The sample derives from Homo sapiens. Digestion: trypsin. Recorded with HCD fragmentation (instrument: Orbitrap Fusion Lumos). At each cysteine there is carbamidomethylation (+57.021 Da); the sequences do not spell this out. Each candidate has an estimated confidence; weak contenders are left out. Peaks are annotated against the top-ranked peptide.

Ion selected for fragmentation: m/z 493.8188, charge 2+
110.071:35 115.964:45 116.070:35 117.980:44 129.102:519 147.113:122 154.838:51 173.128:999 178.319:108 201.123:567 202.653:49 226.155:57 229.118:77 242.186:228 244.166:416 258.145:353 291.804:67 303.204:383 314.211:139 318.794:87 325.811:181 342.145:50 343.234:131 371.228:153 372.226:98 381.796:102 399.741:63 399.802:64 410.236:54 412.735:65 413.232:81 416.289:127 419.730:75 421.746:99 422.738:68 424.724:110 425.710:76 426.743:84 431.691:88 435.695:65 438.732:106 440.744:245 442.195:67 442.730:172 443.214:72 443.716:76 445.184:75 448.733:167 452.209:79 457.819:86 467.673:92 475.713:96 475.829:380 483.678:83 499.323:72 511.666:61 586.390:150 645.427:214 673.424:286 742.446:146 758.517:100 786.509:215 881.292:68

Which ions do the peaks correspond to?
y(1) +K 147.11, y(2) +K[Formyl] 303.20, y(3) +L 416.29, y(5) +GL 586.39, y(6) +S 673.42, y(7) +L 786.51, b(2) +SL 201.12, b(3) +L 314.21, y(1)-H2O 129.10, a(2) 173.13, int. LSG 258.15, int. LLSG 371.23

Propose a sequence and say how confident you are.
  SLLSGLLK[Formyl]K - 0.90

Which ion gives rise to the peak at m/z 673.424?
m/z 673.424 is identified as y(6), representing the last 6 residues (SGLLKK), charge 1+.